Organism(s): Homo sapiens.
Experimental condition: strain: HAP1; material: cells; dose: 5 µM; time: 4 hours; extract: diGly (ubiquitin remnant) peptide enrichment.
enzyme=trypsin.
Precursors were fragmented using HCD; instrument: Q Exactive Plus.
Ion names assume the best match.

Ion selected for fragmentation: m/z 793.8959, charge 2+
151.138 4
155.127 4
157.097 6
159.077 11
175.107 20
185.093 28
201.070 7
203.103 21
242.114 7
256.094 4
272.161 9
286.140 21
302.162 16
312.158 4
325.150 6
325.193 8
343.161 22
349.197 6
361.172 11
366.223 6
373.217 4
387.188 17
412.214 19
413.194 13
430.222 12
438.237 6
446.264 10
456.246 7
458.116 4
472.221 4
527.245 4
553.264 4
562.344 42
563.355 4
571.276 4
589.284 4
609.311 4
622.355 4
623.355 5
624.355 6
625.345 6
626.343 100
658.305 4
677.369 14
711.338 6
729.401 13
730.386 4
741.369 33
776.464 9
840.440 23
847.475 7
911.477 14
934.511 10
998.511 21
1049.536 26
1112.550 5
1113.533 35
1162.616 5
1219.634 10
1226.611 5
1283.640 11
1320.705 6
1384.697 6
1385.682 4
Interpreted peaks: {"y1 +K[Label:13C(6)15N(2)]": 155.127, "y2 +M[Oxidation]": 302.162, "y3 +Q": 430.222, "y5 +PV": 626.343, "y6 +D": 741.369, "y7 +V": 840.440, "y8 +A": 911.477, "y8++": 456.246, "y9 +S": 998.511, "y10 +D": 1113.533, "y11 +L": 1226.611, "y12 +G": 1283.640, "y13 +T": 1384.697, "b2 +TT": 203.103, "b4 +TG": 361.172, "b6 +LD": 589.284, "y3-CH4SO": 366.223, "y3-NH3": 413.194, "y5-CH4SO": 562.344, "y5-NH3": 609.311, "y6-CH4SO": 677.369, "y7-NH3++": 412.214, "y8-CH4SO": 847.475, "y9-CH4SO": 934.511, "y10-CH4SO": 1049.536, "y11-CH4SO": 1162.616, "b2-H2O": 185.093, "b3-H2O": 286.140, "b4-H2O": 343.161, "b6-H2O": 571.276, "b7-H2O": 658.305, "a2": 175.107, "internal TG": 159.077, "internal TGL": 272.161, "internal VDP": 312.158, "internal TGLD": 387.188, "internal PVQM[Oxidation]": 472.221}
Sequence: TTTGLDSAVDPVQM[Oxidation]K[Label:13C(6)15N(2)], 0.99
Chemical formula: C59[13C]6H111N15[15N]2O26S | Monoisotopic mass: 1585.7749 Da | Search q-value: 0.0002 | From protein: ATP-dependent zinc metalloprotease YME1L1 (YME1L1, Q96TA2) | Position in protein: 320-334 | Order not shown by the fragments: P11-V12